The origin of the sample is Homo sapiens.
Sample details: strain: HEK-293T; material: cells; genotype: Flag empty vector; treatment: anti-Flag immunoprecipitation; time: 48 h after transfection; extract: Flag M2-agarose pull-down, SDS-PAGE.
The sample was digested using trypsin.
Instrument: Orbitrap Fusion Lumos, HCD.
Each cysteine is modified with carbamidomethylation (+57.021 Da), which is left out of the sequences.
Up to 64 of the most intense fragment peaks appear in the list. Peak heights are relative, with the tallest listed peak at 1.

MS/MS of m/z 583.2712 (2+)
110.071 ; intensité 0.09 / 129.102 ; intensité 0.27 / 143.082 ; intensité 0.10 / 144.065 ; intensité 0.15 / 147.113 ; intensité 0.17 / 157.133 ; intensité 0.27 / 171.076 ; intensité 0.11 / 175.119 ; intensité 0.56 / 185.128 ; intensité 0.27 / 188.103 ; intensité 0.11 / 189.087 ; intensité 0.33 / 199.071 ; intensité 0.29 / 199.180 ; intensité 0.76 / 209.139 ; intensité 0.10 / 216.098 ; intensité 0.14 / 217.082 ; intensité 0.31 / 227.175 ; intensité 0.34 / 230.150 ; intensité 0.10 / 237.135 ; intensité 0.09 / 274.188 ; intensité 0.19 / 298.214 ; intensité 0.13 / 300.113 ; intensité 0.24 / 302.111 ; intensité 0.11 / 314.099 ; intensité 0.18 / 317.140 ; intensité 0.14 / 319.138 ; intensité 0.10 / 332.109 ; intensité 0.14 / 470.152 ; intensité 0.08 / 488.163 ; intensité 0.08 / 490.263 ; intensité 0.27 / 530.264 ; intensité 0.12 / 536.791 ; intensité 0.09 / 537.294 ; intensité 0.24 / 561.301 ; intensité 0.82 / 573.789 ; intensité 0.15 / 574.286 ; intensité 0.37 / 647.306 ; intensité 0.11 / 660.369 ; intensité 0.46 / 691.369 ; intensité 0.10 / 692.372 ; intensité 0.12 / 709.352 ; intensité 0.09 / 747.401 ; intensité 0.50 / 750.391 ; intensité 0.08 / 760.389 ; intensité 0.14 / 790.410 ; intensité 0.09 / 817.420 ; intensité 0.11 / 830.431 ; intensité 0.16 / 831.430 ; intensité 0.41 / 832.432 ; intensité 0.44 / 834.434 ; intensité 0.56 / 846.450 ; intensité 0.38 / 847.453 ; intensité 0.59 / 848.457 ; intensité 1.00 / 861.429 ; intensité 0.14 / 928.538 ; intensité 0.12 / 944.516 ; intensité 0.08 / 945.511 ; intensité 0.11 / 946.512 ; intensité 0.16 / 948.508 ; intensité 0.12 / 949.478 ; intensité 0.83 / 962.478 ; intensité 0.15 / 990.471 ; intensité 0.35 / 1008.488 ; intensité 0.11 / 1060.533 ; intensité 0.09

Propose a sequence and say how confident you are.
DTDSSVASEVR (99%)

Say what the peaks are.
175.12  y1 +R
274.19  y2 +V
490.26  y4 +SE
561.30  y5 +A
660.37  y6 +V
747.40  y7 +S
834.43  y8 +S
217.08  b2 +DT
332.11  b3 +D
199.07  b2-H2O
314.10  b3-H2O
488.16  b5-H2O
189.09  a2

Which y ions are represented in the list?
y1, y2, y4, y5, y6, y7 and y8.

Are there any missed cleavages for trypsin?
Missed sites: 0.

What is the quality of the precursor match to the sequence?
The m/z should be 583.2702 in theory, so the error is +1.7 ppm.